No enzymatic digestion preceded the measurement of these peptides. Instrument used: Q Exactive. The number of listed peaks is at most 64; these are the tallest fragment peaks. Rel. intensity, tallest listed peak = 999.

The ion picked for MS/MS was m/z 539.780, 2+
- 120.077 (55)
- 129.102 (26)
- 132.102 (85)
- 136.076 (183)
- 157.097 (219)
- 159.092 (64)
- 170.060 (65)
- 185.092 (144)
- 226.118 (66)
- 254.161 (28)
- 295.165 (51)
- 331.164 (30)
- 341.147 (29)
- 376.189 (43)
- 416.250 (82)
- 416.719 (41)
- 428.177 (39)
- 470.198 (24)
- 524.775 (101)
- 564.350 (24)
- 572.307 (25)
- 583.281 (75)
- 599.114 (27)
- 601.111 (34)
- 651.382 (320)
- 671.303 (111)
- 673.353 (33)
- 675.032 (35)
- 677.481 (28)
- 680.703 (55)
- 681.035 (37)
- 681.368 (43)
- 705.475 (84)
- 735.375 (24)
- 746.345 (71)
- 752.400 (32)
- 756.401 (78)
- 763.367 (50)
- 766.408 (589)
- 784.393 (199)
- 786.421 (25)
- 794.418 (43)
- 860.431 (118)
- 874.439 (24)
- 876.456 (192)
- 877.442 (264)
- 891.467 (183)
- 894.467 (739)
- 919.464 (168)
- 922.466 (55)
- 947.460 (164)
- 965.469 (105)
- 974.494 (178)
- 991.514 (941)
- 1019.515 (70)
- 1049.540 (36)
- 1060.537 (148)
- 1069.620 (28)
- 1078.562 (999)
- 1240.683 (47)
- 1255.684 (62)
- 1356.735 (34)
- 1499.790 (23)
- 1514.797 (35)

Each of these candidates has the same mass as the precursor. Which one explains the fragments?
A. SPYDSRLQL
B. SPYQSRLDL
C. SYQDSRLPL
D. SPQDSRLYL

Final answer: D, SPQDSRLYL. b and y ions matched in the spectrum: 5 for A, 6 for B, 3 for C and 11 for D.

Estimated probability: 99%
Peak assignments: 132.102 y1; 136.076 immonium Y; 157.097 a2; 185.092 b2; 226.118 internal-PQ; 295.165 y2; 341.147 internal-PQD; 428.177 b4; 564.350 y4; 651.382 y5; 756.401 a7; 766.408 y6; 784.393 b7; 876.456 y7-H2O; 877.442 y7-NH3; 894.467 y7; 919.464 a8; 947.460 b8; 974.494 y8-NH3; 991.514 y8